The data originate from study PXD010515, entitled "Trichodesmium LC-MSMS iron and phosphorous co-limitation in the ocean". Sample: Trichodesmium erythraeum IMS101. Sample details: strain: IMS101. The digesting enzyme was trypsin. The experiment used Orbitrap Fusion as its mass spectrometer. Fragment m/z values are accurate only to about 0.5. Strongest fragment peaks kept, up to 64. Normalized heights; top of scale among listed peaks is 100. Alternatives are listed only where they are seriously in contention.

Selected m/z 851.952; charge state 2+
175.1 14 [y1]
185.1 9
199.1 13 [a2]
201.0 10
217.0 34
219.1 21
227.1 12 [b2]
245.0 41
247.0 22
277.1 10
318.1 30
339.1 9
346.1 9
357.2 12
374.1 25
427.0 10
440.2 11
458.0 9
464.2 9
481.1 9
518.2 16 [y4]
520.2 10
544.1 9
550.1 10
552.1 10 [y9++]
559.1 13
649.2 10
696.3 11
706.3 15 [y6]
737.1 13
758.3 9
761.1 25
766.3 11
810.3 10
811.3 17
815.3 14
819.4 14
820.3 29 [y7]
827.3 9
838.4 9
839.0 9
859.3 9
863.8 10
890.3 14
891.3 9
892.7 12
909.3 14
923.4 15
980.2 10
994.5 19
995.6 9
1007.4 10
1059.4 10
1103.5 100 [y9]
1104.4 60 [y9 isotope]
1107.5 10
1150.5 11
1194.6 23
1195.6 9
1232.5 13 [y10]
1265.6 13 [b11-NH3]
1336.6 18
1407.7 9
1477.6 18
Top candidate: LIPFEPWNSTPVFR
Confidence: 0.99
Runners-up: none
PTMs: none
Calculated monoisotopic mass: 1701.8879 Da
Cleavages seen: 7 of 13
Source protein: Methyltransferase FkbM family (Tery_2946, Q110G4)
Taxon: Trichodesmium erythraeum
Residues whose order the peaks leave open: P3-F4, P6-W7, S9-T10, P11-F13